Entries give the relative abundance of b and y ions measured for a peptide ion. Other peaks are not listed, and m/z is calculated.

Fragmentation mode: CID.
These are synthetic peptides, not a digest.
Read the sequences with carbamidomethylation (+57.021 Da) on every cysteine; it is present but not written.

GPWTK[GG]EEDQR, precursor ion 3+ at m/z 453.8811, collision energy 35
155.081 8 b2
175.119 5 y1
209.606 1 y3^2
274.127 1 y4^2
303.178 64 y2
338.648 7 y5^2
341.161 25 b3
342.677 19 b5^2
407.198 16 b6^2
418.204 44 y3
442.208 84 b4
459.717 5 y6^2
471.719 17 b7^2
510.241 56 y7^2
529.233 41 b8^2
547.247 48 y4
593.262 3 b9^2
603.281 100 y8^2
651.807 2 y9^2
676.290 28 y5
684.346 9 b5
813.389 6 b6

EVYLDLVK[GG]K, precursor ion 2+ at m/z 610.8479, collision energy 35
229.118 7 b2
358.719 1 y5^2
389.251 45 y2
392.182 29 b3
415.261 4 y6^2
488.319 43 y3
496.792 60 y7^2
505.266 12 b4
537.795 4 b8^2
546.327 10 y8^2
620.293 4 b5
716.430 100 y5
733.377 10 b6
829.514 40 y6
832.445 14 b7
992.578 36 y7
1074.583 14 b8

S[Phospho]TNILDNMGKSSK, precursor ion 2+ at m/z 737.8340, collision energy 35
234.145 3 y2
269.053 4 b2
319.171 2 y6^2
321.177 34 y3
376.192 1 y7^2
383.096 12 b3
433.705 2 y8^2
449.272 5 y4
490.247 6 y9^2
496.180 24 b4
506.293 22 y5
546.790 33 y10^2
577.749 1 b10^2
603.811 57 y11^2
609.264 19 b5
621.265 3 b11^2
637.334 16 y6
654.335 100 y12^2
664.781 6 b12^2
724.291 11 b6
751.377 91 y7
838.334 2 b7
866.404 66 y8
969.375 4 b8
979.488 90 y9
1026.396 1 b9
1092.572 35 y10
1154.491 3 b10
1206.615 2 y11
1241.523 2 b11
1328.555 5 b12

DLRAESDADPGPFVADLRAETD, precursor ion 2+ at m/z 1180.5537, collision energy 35
585.299 1 b5
672.331 3 b6
704.357 15 y6
787.358 12 b7
858.395 13 b8
973.422 96 b9
1063.511 2 b20^2
1114.035 2 b21^2
1123.040 18 y21^2
1136.558 1 y10
1387.685 100 y13
1541.723 1 b15
1573.749 6 y15
1656.750 9 b16

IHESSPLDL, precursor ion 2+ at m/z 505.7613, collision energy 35
247.129 22 y2
326.158 10 b6^2
382.701 4 b7^2
440.214 100 b8^2
449.219 2 y8^2
457.266 17 y4
467.225 2 b4
544.298 1 y5
554.257 19 b5
651.310 2 b6
764.394 38 b7
879.421 32 b8

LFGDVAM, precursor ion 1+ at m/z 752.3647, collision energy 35
261.160 3 b2
318.181 1 b3
320.164 14 y3
433.208 21 b4
492.212 6 y5
532.277 90 b5
603.314 100 b6
639.281 6 y6

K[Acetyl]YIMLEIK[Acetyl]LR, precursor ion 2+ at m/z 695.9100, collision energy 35
288.203 11 y2
334.176 34 b2
447.260 61 b3
458.309 38 y3
529.326 5 y8^2
571.393 35 y4
578.301 24 b4
608.854 1 b9^2
610.857 3 y9^2
700.435 14 y5
813.519 48 y6
820.427 20 b6
933.511 21 b7
944.560 100 y7
1057.644 85 y8
1103.617 18 b8
1216.701 17 b9
1220.707 3 y9

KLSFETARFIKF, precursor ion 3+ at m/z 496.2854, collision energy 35
166.086 10 y1
238.647 1 b4^2
242.186 4 b2
294.181 5 y2
303.168 1 b5^2
329.218 1 b3
355.721 2 y5^2
389.211 4 b7^2
391.240 3 y6^2
407.265 5 y3
441.763 17 y7^2
467.261 5 b8^2
476.287 7 b4
506.285 2 y8^2
540.795 5 b9^2
554.334 1 y4
579.819 12 y9^2
597.338 28 b10^2
605.329 4 b5
623.335 90 y10^2
661.385 72 b11^2
679.877 100 y11^2
706.377 3 b6
710.435 1 y5
777.414 2 b7
1193.668 2 b10

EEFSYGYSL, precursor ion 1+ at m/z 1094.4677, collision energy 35
382.197 2 y3
406.161 11 b3
493.193 4 b4
602.282 28 y5
656.256 19 b5
689.314 18 y6
713.278 18 b6
836.383 28 y7
876.341 100 b7
963.373 55 b8